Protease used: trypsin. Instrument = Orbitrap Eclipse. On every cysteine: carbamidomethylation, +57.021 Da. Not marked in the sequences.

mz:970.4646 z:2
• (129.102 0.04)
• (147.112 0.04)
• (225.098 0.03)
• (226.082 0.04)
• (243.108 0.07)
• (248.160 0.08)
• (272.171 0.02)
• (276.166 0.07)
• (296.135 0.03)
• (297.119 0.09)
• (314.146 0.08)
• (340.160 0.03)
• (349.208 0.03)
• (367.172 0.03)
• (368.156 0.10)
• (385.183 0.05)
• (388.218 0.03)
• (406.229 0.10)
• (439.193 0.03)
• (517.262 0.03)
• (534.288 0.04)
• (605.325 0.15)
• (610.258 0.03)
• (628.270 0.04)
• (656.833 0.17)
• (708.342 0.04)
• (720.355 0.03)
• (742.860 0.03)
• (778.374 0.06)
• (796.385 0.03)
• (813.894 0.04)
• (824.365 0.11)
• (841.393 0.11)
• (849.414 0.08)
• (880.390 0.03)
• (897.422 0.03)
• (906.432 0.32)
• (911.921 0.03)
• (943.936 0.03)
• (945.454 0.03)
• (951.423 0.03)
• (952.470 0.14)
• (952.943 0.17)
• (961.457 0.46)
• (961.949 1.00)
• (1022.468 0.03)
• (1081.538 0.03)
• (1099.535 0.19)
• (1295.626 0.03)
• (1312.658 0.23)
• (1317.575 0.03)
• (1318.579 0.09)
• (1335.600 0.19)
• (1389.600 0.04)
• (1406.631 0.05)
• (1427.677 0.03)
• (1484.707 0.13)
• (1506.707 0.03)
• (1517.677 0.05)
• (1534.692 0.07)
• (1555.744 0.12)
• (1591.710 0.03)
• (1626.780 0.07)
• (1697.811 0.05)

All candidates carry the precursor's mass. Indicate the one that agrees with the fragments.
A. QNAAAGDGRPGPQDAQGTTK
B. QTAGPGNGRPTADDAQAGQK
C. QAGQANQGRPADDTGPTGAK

The answer is A. Matches (b and y ions) = 30 for A, 3 for B and 8 for C.

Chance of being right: 0.99
Marked peaks:
y1-H2O: 129.102
y1: 147.112
b2-H2O: 225.098
b2-NH3: 226.082
b2: 243.108
y2: 248.160
b3-H2O: 296.135
b3-NH3: 297.119
b3: 314.146
y3: 349.208
b4-H2O: 367.172
b4-NH3: 368.156
b4: 385.183
y4-H2O: 388.218
y4: 406.229
b5-NH3: 439.193
y5-NH3: 517.262
y5: 534.288
y6: 605.325
b7-H2O: 610.258
b7: 628.270
y13++: 656.833
y7: 720.355
y15++: 742.860
y16++: 778.374
y17++: 813.894
b9-NH3: 824.365
b9: 841.393
y18++: 849.414
y19++: 906.432
y9: 945.454
precursor-H2O++: 961.457
precursor-NH3++: 961.949
y11-H2O: 1081.538
y11: 1099.535
y13-NH3: 1295.626
y13: 1312.658
b14-NH3: 1318.579
b14: 1335.600
b15-NH3: 1389.600
b15: 1406.631
y14: 1427.677
y15: 1484.707
a16: 1506.707
b16-NH3: 1517.677
b16: 1534.692
y16: 1555.744
b17: 1591.710
y17: 1626.780
y18: 1697.811